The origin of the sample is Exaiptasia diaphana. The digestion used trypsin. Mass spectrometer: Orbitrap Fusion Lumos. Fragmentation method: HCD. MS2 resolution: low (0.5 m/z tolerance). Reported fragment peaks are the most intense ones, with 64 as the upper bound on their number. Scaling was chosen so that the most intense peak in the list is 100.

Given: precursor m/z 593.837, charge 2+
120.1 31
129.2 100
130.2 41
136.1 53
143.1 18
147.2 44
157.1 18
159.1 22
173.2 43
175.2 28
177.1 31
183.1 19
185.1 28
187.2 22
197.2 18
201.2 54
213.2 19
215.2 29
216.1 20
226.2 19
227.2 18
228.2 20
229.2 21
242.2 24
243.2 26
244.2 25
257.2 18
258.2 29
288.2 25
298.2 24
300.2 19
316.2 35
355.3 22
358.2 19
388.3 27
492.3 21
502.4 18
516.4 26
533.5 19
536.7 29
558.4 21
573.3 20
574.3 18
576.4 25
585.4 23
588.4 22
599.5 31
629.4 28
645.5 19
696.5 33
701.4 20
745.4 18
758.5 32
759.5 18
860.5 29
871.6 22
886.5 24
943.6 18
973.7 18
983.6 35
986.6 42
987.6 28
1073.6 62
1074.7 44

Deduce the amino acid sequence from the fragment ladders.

Precursor m/z 593.837 at 2+ works out to 1185.659 Da neutral mass.

We read the y series from the C-terminus, starting from water plus a proton (19.018):
y1 147.2: +128.2 = K/Q
y3 388.3: +241.1 = possibly K/Q + L/I
y4 516.4: +128.1 = K/Q
y5 629.4: +113.0 = L/I
y6 758.5: +129.1 = E
y7 871.6: +113.1 = L/I
y8 986.6: +115.0 = D
y9 1073.6: +87.0 = S
Spacing between the final y ion and MH+: 113.1 = L/I

Here is the b series, read from the N-terminus and starting from a proton (1.007):
b2 201.2: +200.2 = possibly A + E, or L/I + S, or T + V
b3 316.2: +115.0 = D
b5 558.4: +242.2 = possibly E + L/I, or K/Q + N

From these steps alone: LSDLEL(K/Q)[241.1](K/Q). L = Leu or Ile.

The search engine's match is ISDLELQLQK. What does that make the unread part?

- LQ: calculated 241.143, observed 241.1
The whole peptide comes to 1185.661 Da, against 1185.659 measured.

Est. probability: 99%
Peak annotations: 129.2 y1-H2O; 147.2 y1; 173.2 a2; 183.1 b2-H2O; 201.2 b2; 257.2 y2-H2O; 258.2 y2-NH3; 288.2 a3; 298.2 b3-H2O; 316.2 b3; 388.3 y3; 516.4 y4; 558.4 b5; 629.4 y5; 758.5 y6; 759.5 y6 M+1; 871.6 y7; 986.6 y8; 987.6 y8 M+1; 1073.6 y9; 1074.7 y9 M+1